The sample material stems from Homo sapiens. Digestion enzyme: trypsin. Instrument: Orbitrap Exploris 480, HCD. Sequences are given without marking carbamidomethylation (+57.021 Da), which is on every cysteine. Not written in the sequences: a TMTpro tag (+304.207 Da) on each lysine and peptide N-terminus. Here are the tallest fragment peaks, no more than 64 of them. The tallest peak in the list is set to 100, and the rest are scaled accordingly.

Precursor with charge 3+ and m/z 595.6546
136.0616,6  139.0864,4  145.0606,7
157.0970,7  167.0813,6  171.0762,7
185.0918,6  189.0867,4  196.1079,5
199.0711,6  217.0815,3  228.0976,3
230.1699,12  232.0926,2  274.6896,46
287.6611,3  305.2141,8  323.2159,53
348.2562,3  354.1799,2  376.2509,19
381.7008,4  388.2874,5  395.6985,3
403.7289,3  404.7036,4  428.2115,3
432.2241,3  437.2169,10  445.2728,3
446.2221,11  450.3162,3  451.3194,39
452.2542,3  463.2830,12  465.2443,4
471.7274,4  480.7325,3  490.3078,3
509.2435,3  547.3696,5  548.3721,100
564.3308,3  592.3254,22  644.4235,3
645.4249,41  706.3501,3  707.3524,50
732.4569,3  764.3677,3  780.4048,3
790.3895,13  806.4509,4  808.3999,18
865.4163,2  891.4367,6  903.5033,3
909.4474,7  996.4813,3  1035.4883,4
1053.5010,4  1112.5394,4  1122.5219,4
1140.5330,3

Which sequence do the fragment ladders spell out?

The neutral mass of the precursor (m/z 595.6546, 3+) is 1783.942 Da.

y-ion series, C-terminus onward, starting at 19.018 (water plus a proton):
y1 451.3194: +432.3016 = K(+304.21)
y2 548.3721: +97.0527 = P
y3 645.4249: +97.0528 = P
y4 732.4569: +87.0320 = S
Gap from the last y ion to MH+: 1052.49 = a gap, not read here

Here is the b series, read from the N-terminus and starting from a proton (1.007):
b1 376.2509: +375.2436 = A with the terminal +304.21
b2 463.2830: +87.0321 = S
b3 592.3254: +129.0424 = E
b4 707.3524: +115.0270 = D
b5 808.3999: +101.0475 = T
b6 909.4474: +101.0475 = T
b7 996.4813: +87.0339 = S
b8 1053.5010: +57.0197 = G
b9 1140.5330: +87.0320 = S
From the last b ion to the whole peptide (MH+, less water): 626.41 = a gap, not read here

The sequence assigned to this spectrum is ASEDTTSGSPPK, and its computed mass is 1783.945 Da.

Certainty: very strong
Fragment annotation: 548.3721 is y2; 323.2159 is y3²⁺; 707.3524 is b4; 274.6896 is y2²⁺; 645.4249 is y3; 451.3194 is y1; 592.3254 is b3; 376.2509 is b1; 808.3999 is b5; 790.3895 is b5-H2O; 463.2830 is b2; 305.2141 is whole tag; 157.0970 is int(SP-CO); 171.0762 is int(TS-H2O); 909.4474 is b6; 145.0606 is int(SG); 185.0918 is int(SP); 167.0813 is int(SP-H2O); 891.4367 is b6-H2O; 199.0711 is int(SE-H2O); 1053.5010 is b8; 1035.4883 is b8-H2O; 1122.5219 is b9-H2O; 189.0867 is int(TS); 1112.5394 is a9; 445.2728 is b2-H2O; 732.4569 is y4; 564.3308 is a3; 348.2562 is a1; 1140.5330 is b9; 996.4813 is b7; 217.0815 is int(SE); 780.4048 is a5; 232.0926 is int(SGS)